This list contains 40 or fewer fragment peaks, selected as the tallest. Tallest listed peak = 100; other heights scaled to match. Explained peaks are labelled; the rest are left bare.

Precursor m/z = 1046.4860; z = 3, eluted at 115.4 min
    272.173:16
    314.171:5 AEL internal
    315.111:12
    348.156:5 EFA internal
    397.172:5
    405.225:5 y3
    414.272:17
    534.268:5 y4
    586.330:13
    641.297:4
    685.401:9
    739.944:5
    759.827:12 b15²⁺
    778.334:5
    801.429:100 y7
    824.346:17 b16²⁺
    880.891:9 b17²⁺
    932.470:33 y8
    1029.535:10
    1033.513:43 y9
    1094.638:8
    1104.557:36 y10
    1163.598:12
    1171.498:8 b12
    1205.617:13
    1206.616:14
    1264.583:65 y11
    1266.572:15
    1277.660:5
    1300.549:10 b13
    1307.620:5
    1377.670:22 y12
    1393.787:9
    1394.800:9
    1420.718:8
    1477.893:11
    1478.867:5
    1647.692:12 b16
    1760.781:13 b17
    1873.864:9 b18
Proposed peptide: GSSYGAPHADEVEFAELIC(cam)ATMPAVEMVR
Certainty: fairly high, 90%
Share of listed intensity explained: 66% | Cleavages seen: 12 of 28 | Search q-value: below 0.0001 | Source protein: Glutamate-1-semialdehyde 2,1-aminomutase (hemL, Q1DFA7) | Organism: Myxococcus xanthus | Measured neutral mass: 3136.436 Da | Stretches of unproven order: G1-V12, F14-A15, P23-V25, M27-R29

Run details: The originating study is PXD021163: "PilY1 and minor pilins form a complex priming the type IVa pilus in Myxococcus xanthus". Derived from Myxococcus xanthus DK 1622. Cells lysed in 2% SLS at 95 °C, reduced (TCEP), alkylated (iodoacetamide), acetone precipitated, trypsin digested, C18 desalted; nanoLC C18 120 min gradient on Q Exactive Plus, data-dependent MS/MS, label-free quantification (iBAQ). Sample details: strain: DK1622 derivative. The protein sample was treated with trypsin for digestion.